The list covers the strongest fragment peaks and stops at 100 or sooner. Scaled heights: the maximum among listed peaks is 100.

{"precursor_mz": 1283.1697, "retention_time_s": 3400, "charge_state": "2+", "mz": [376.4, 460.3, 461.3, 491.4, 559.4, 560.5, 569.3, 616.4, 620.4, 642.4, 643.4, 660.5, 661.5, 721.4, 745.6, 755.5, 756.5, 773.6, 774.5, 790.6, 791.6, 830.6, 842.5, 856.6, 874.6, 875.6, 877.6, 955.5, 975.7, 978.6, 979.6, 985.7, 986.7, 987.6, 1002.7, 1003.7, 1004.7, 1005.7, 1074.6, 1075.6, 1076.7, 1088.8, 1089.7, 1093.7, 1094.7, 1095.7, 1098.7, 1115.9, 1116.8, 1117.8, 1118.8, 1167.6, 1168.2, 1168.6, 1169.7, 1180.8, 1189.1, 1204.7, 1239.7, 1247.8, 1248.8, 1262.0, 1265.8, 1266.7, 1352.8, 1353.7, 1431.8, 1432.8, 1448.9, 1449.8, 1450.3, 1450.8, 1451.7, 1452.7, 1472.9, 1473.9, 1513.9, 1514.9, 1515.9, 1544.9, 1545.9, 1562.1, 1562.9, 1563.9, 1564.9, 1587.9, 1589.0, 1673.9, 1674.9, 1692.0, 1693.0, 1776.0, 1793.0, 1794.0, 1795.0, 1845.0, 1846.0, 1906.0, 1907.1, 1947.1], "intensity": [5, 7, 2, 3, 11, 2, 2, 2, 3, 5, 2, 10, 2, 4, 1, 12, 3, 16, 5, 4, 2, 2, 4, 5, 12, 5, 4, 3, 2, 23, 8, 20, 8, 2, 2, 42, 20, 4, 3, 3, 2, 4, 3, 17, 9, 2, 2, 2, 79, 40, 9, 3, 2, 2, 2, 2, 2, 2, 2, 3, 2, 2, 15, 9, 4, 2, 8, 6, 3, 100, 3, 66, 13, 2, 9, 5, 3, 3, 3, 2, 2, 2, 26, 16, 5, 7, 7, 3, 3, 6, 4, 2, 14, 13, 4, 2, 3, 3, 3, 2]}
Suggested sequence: (tmt)-MVVTLTELPSGN(deam)DTSGLEN(deam)K(tmt)
Conf.: very strong
Not ruled out: none
Modified residues: a TMT 6/10/11-plex tag on the N-terminus, deamidation on N12, deamidation on N19 and a TMT 6/10/11-plex tag on K20
Elemental formula: C104[13C]8H187N23[15N]2O40S
Monoisotopic mass: 2564.3297 Da
Precursor error: -1.9 ppm
Bond coverage: 16 of 19
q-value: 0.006
Peak labels:
y(1)	376.4
b(2)	460.3
b(2) 13C	461.3
y(2)	491.4
b(3)	559.4
b(3) 13C	560.5
y(3)	620.4
b(4)-H2O	642.4
b(4)-H2O 13C	643.4
b(4)	660.5
b(4) 13C	661.5
b(5)-H2O	755.5
b(5)	773.6
b(5) 13C	774.5
y(5)	790.6
y(5) 13C	791.6
b(6)-H2O	856.6
b(6)	874.6
b(6) 13C	875.6
y(6)	877.6
y(7)	978.6
y(7) 13C	979.6
b(7)-H2O	985.7
b(7)	1003.7
b(7) 13C	1004.7
y(8)-H2O	1075.6
a(8)	1088.8
y(8)	1093.7
y(8) 13C	1094.7
b(8)-H2O	1098.7
b(8)	1116.8
b(8) 13C	1117.8
y(10)-H2O	1247.8
y(10)	1265.8
y(10) 13C	1266.7
y(11)	1352.8
y(11) 13C	1353.7
y(12)-H2O	1431.8
y(12)	1449.8
b(12)	1472.9
b(12) 13C	1473.9
y(13)-H2O	1544.9
y(13)	1562.9
y(13) 13C	1563.9
b(13)	1587.9
b(13) 13C	1589.0
y(14)-H2O	1673.9
y(14)	1692.0
y(14) 13C	1693.0
y(15)	1793.0
y(15) 13C	1794.0
y(16)	1906.0
y(16) 13C	1907.1

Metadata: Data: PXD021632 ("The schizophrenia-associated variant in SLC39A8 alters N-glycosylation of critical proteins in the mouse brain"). Recorded for this sample: organism: Mus musculus; material: cerebral cortex; time: adult; extract: N-glycopeptides (HILIC and multi-lectin enrichment, PNGase F deglycosylated); fraction: 8. Digestion enzyme: trypsin. These are CID spectra acquired on Orbitrap Fusion Lumos. Fragment tolerance: 0.5 m/z.